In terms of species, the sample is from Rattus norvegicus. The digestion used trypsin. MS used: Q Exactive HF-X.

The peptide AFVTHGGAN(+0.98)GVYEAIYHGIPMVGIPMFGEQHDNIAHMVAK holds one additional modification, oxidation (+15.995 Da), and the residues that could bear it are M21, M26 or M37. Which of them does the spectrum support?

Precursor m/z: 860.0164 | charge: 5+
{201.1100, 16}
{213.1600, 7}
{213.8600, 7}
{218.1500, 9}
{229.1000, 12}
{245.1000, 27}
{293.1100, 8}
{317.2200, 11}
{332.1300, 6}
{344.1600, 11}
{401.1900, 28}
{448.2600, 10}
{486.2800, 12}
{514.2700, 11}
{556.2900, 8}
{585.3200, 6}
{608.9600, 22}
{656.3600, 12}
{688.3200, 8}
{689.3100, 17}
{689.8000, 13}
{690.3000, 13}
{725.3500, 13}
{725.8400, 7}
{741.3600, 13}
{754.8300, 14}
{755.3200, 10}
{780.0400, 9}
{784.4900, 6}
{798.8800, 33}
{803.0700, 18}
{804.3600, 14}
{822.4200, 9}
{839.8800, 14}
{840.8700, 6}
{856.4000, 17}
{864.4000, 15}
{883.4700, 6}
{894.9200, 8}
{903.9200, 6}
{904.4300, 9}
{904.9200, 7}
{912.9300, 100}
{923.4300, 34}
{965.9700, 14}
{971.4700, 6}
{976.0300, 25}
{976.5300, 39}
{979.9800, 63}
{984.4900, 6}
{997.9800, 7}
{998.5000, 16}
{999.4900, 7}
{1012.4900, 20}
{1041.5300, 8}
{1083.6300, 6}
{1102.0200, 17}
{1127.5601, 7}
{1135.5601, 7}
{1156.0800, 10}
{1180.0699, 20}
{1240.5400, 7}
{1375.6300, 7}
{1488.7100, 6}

M21 fits y16+++ at 608.9600, y16++ at 912.9300 and b23++ at 1180.0699; the alternative, M26, fails to. Looking at y16+++ at 608.9600, y14++ at 798.8800 and y16++ at 912.9300, the match is with M21, not with M37. AFVTHGGAN(+0.98)GVYEAIYHGIPM(+15.99)VGIPMFGEQHDNIAHMVAK, with M21 as the site.

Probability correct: 85%
Could also be: AFVTHGGAN(+0.98)GVYEAIYHGIP(+15.99)MVGIPMFGEQHDNIAHMVAK (prob. 15%)
Assignments, assuming the first: 218.1500 = y2, 229.1000 = PM internal, 317.2200 = y3, 448.2600 = y4, 514.2700 = PM(+15.99)VGI internal, 556.2900 = b5, 585.3200 = y5, 608.9600 = y16+++, 656.3600 = y6, 688.3200 = b14++, 725.3500 = y13++, 741.3600 = b8, 780.0400 = y21+++, 798.8800 = y14++, 856.4000 = b9, 864.4000 = y15++, 883.4700 = y8, 894.9200 = b17++, 903.9200 = y16-H2O++, 904.4300 = y16-NH3++, 912.9300 = y16++, 923.4300 = b18++, 971.4700 = b19-NH3++, 979.9800 = b19++, 984.4900 = a11, 997.9800 = y18++, 998.5000 = y9, 1012.4900 = b11, 1102.0200 = b21++, 1135.5601 = y10, 1180.0699 = b23++, 1375.6300 = b14, 1488.7100 = b15